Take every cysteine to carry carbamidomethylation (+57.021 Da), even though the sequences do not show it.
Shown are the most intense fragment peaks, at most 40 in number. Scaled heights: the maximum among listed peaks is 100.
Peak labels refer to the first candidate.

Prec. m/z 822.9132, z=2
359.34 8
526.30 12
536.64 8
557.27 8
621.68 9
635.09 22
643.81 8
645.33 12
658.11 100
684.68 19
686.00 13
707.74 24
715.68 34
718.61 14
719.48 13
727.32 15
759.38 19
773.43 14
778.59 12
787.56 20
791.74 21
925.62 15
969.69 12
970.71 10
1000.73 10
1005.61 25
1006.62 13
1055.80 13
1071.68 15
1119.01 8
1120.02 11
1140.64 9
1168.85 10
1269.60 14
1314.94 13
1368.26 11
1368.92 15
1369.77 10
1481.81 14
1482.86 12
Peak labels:
| m/z | ion |
|---|---|
| 359.34 | y3 |
| 773.43 | y6 |
| 1000.73 | y8 |
| 1071.68 | y9 |
| 536.64 | y9(2+) |
| 658.11 | y11(2+) |
| 715.68 | y12(2+) |
| 645.33 | b6 |
| 759.38 | b7 |
| 643.81 | b11(2+) |
| 557.27 | b5-17 |
| 1140.64 | b10-17 |
| 1269.60 | b11-17 |
| 1481.81 | b13-17 |
| 1482.86 | b13-17 13C |
Best hit: QSN[Deamidated]NEANLREEVLK, probable
Modified residues: deamidation on N3
Elemental formula: C67H113N21O27
Theoretical neutral mass: 1643.8115 Da
Intensity explained: 44%
Cleavages seen: 7 of 13
Protein: Programmed cell death 6-interacting protein (PDCD6IP, Q8WUM4)
Position in protein: 641-654
Observed mass: 1643.812 Da
Residues the ladder does not order: Q1-S2, N4-E5, R9-E11, V12-K14

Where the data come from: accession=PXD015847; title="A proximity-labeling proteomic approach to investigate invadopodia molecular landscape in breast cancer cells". The material is from Homo sapiens. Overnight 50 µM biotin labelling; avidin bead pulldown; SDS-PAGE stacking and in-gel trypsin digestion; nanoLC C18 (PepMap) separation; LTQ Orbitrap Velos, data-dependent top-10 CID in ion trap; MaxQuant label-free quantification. Sample conditions: strain: MDA-MB-231; material: cells; extract: avidin pulldown of biotinylated proteins. Digestion was done with trypsin. The instrument was LTQ Orbitrap Velos. Low-resolution MS/MS; allow 0.5 m/z on fragment masses.